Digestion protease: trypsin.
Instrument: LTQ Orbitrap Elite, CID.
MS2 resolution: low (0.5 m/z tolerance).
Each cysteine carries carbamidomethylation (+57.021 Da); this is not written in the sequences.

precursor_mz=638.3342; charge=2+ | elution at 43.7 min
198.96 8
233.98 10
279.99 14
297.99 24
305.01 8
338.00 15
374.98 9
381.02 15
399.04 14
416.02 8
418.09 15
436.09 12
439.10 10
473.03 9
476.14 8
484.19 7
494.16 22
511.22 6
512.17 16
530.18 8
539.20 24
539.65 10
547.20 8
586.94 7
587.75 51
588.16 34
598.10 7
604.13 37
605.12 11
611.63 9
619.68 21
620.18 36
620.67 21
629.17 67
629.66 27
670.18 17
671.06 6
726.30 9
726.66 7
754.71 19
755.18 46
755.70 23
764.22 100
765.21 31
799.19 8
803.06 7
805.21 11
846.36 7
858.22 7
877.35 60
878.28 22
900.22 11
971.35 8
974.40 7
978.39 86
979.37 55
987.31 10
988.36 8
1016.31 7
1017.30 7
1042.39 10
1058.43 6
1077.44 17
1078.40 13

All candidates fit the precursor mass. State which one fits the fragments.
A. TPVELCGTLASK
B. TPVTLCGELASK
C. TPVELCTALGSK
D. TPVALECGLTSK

B, sequence TPVTLCGELASK. Matches (b and y ions) = 12 for A, 19 for B, 8 for C and 9 for D.

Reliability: firm, 99%
Annotated peaks: y2 at 233.98; y3 at 305.01; y4 at 418.09; y5 at 547.20; y6 at 604.13; y7 at 764.22; y8 at 877.35; y8^2+ at 439.10; y9 at 978.39; y10 at 1077.44; y10^2+ at 539.20; y11^2+ at 587.75; b2 at 198.96; b3 at 297.99; b4 at 399.04; b5 at 512.17; b8 at 858.22; b9 at 971.35; b10 at 1042.39; b3-H2O at 279.99; b4-H2O at 381.02; b5-H2O at 494.16; a5 at 484.19; p-H2O^2+ at 629.17; y6 M+1 at 605.12; y7 M+1 at 765.21; y8 M+1 at 878.28; y9 M+1 at 979.37; y10 M+1 at 1078.40